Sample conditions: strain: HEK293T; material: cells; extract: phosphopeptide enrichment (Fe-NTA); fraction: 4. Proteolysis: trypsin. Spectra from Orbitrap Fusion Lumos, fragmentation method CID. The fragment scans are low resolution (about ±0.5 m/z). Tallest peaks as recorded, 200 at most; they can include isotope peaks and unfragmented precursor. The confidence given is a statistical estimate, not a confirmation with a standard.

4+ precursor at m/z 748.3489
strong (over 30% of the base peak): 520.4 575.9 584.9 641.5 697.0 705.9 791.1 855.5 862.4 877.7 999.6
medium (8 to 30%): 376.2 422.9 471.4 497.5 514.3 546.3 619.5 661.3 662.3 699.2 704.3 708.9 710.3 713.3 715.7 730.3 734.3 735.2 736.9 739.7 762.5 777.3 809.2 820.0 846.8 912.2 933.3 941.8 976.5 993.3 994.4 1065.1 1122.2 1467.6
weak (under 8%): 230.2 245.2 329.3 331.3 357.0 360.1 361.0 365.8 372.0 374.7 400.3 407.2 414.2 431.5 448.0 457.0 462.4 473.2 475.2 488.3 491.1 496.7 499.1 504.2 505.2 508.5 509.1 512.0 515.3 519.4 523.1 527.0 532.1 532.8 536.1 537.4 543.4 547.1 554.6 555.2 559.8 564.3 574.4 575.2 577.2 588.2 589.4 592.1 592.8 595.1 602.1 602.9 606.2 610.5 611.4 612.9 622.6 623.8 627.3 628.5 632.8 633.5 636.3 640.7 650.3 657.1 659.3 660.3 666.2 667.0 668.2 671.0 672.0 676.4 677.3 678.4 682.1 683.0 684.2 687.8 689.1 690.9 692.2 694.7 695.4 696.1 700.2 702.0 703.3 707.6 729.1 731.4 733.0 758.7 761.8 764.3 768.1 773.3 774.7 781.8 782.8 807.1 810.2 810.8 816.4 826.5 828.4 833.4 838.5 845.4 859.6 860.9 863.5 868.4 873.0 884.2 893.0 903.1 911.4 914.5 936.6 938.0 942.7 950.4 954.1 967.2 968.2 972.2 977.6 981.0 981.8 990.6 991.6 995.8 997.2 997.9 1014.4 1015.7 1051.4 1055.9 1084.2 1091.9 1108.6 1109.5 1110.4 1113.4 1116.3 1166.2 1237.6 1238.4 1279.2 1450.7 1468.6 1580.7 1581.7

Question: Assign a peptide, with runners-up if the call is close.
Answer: (tmt)-VANFSNMDEDDIELEPERNS(ph)K(tmt)
Estimated probability: 0.99

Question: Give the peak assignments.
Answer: y1+ (376.2); b2+ (400.3); b3+ (514.3); b3+ isotope (515.3); y6++ (520.4); y7++ (584.9); b9++ (619.5); y8++ (641.5); b4+ (661.3); b4+ isotope (662.3); y9++ (705.9); y15+++ (710.3); y10-H3PO4++ (713.3); b5-H2O+ (730.3); b11++ (734.3); y10++ (762.5); y17+++ (777.3); b12++ (791.1); y11++ (820.0); b13++ (855.5); b6+ (862.4); b6+ isotope (863.5); y12++ (877.7); b14++ (912.2); y13-NH3++ or y13-H2O++ (933.3); y13++ (941.8); b15++ (976.5); b7+ (993.3); b7+ isotope (994.4); y14++ (999.6); y15++ (1065.1); b8+ (1108.6); b8+ isotope (1109.5); y16++ (1122.2); b9+ (1237.6); b11+ (1467.6); b11+ isotope (1468.6); b12+ (1580.7); b12+ isotope (1581.7)

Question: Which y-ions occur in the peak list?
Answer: y1, y6, y7, y8, y9, y10, y11, y12, y13, y14, y15, y16 and y17.